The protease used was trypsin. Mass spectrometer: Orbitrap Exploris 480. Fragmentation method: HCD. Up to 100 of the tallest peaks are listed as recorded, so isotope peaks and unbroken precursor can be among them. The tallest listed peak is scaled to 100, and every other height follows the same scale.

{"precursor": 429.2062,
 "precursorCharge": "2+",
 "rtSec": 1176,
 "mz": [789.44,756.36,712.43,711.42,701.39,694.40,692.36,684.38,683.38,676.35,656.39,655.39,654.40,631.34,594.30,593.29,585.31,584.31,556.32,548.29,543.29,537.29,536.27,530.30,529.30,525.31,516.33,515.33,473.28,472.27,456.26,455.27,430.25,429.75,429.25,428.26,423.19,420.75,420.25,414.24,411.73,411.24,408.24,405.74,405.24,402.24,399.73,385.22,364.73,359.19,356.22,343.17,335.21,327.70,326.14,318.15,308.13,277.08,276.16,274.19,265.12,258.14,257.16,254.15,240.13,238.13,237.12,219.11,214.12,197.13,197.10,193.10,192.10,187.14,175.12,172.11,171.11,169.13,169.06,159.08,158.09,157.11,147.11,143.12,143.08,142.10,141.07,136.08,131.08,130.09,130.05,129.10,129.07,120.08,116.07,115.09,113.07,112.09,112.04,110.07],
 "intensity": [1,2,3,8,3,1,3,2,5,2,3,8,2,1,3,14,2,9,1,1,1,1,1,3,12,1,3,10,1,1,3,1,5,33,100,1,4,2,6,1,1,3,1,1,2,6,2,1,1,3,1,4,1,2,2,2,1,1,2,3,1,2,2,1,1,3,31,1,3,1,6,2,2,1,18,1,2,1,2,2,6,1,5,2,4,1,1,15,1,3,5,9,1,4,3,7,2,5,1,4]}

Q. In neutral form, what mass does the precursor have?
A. It is 856.398 Da, since (m/z − 1.00728) × 2 gives that value.

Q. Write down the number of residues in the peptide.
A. Residue count: 7.

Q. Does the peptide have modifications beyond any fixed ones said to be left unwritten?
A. Yes: oxidation on M5.

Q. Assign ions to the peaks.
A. 147.11 y1 +K, 276.16 y2 +E, 423.19 y3 +M(ox), 536.27 y4 +L, 593.29 y5 +G, 756.36 y6 +Y, 265.12 b2 +TY, 129.10 y1-18, 130.09 y1-17, 258.14 y2-18, 359.19 y3-64, 472.27 y4-64, 529.30 y5-64, 692.36 y6-64, 237.12 a2, 318.15 GLM(ox) internal, 136.08 imm(Y), 238.13 a2+i, 530.30 y5-64+i, 594.30 y5+i

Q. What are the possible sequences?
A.
  TYGLM(ox)EK | 99%